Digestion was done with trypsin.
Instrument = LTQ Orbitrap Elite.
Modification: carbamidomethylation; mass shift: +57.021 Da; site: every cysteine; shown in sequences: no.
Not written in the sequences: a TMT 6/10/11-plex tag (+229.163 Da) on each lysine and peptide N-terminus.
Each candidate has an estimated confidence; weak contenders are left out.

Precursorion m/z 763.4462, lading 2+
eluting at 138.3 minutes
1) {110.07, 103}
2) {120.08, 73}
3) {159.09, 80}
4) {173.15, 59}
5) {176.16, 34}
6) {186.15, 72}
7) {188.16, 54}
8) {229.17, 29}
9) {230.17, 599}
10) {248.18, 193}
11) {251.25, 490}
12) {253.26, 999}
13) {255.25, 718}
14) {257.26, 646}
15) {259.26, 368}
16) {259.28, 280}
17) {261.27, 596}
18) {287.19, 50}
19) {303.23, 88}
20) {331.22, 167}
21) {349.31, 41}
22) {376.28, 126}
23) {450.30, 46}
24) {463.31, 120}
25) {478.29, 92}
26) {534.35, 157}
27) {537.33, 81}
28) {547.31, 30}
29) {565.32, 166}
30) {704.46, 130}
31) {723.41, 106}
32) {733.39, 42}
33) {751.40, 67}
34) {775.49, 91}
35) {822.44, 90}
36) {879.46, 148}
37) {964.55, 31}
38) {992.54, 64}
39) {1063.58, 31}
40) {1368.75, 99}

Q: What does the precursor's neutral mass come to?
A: Computed: 1524.878 Da. Method: (m/z − 1.00728) × 2.

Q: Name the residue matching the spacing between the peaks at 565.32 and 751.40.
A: gap=186.08; residue=tryptophan (W); residue mass=186.08

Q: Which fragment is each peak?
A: whole tag at 230.17; b1 at 331.22; b3 at 565.32; y3 at 534.35; b6 at 879.46; y5 at 704.46; y1 at 376.28; y2 at 463.31; a4 at 723.41; b2 at 478.29; y6 at 775.49; b5 at 822.44; a1 at 303.23; a3 at 537.33; immonium W at 159.09; immonium F at 120.08; b4 at 751.40; b7 at 992.54; a2 at 450.30; b4-H2O at 733.39; b8 at 1063.58; a7 at 964.55; b3-H2O at 547.31

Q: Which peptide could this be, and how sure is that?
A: TFSWAGIASK [99%]

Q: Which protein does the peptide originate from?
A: Uncharacterized protein (MGAL_10B020945, A0A8B6FME8), residues 248 to 257.

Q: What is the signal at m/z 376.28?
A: m/z 376.28: y1, the last residue (K), charge 1+.